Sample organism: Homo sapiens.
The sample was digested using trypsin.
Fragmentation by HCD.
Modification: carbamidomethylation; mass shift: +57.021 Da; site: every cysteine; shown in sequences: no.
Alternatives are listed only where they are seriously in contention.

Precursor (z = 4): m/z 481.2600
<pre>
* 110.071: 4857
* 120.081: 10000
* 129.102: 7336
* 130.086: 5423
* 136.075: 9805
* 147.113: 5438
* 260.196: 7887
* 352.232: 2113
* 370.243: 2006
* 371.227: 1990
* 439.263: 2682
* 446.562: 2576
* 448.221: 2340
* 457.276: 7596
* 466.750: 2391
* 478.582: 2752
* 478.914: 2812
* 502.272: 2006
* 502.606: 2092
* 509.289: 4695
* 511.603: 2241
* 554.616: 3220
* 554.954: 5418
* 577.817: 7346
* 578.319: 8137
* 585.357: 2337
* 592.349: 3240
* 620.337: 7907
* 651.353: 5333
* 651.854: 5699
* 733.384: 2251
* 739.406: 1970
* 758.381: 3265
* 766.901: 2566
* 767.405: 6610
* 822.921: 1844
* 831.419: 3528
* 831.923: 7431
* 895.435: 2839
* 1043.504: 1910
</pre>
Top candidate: [Acetyl]-KLSSYFHFREPVELK (99%)
PTMs: acetylation on the N-terminus | Formula: C91H136N22O24 | Precursor mass error: +0.6 ppm | Intensity explained: 67% | Bond coverage: 9 of 14 | Protein match: Radial spoke head protein 9 homolog (RSPH9, Q9H1X1) | Protein positions: 183-197 | Species: Homo sapiens | Order not shown by the fragments: K1-S3, S4-Y5, F8-E10
Annotation:
imm F: 120.081
imm Y: 136.075
y9 2+ isotope: 578.319
y2: 260.196
b13 2+: 831.923
y9 2+: 577.817
y1-H2O: 129.102
b12 2+: 767.405
y10 2+ isotope: 651.854
y1: 147.113
y1-NH3: 130.086
b13 3+: 554.954
y10 2+: 651.353
imm H: 110.071
y8 2+: 509.289
b12-H2O 2+: 758.381
b11 3+: 478.914
b10 3+: 446.562
y5: 585.357
b3: 371.227
b13-H2O 2+: 822.921